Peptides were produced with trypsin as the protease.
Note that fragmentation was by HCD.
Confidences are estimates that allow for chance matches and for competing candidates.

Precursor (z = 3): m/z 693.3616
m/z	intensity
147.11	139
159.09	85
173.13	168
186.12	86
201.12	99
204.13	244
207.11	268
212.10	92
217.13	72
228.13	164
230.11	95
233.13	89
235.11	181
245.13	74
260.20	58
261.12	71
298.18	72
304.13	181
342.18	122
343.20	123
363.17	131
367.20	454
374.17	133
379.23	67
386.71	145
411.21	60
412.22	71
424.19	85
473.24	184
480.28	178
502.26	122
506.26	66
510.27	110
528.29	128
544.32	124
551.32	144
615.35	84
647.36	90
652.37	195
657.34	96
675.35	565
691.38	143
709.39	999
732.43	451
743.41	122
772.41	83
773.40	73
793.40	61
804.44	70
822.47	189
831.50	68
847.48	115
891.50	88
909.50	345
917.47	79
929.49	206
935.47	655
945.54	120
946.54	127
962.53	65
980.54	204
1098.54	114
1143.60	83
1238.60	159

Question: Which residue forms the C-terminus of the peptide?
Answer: K = lysine.

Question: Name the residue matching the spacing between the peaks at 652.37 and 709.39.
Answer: A difference of 57.02 is observed; it matches glycine (G), residue mass 57.02.

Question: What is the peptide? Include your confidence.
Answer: MPLSVFPYYASLGTALYGK
Match confidence: almost certain, 98%

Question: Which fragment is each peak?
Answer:
| m/z | ion |
|---|---|
| 147.11 | y1 |
| 173.13 | int. LS-28 |
| 186.12 | y2-18 |
| 201.12 | int. LS |
| 204.13 | y2 |
| 207.11 | int. YA-28 |
| 212.10 | int. GTA-18 |
| 217.13 | int. FP-28 |
| 230.11 | int. GTA |
| 233.13 | int. PY-28 |
| 235.11 | int. YA |
| 245.13 | int. FP |
| 261.12 | int. PY |
| 298.18 | int. PLS |
| 343.20 | int. LGTA |
| 367.20 | y3 |
| 411.21 | b4-18 |
| 424.19 | int. PYY |
| 480.28 | y4 |
| 510.27 | b5-18 |
| 528.29 | b5 |
| 544.32 | int. PLSVF |
| 551.32 | y5 |
| 647.36 | a6 |
| 652.37 | y6 |
| 657.34 | b6-18 |
| 675.35 | b6 |
| 691.38 | y7-18 |
| 709.39 | y7 |
| 772.41 | b7 |
| 822.47 | y8 |
| 891.50 | y9-18 |
| 909.50 | y9 |
| 935.47 | b8 |
| 962.53 | y10-18 |
| 980.54 | y10 |
| 1098.54 | b9 |
| 1143.60 | y11 |
| 1238.60 | b11-18 |

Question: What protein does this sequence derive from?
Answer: Protein mono-ADP-ribosyltransferase PARP14 (PARP14, Q460N5), residues 293 to 311.

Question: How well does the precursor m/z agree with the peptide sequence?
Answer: Against the calculated m/z of 693.3604, the error is +1.7 ppm.

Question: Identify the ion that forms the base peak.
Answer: The ion y7 accounts for m/z 709.39: the last 7 residues (GTALYGK), charge 1+.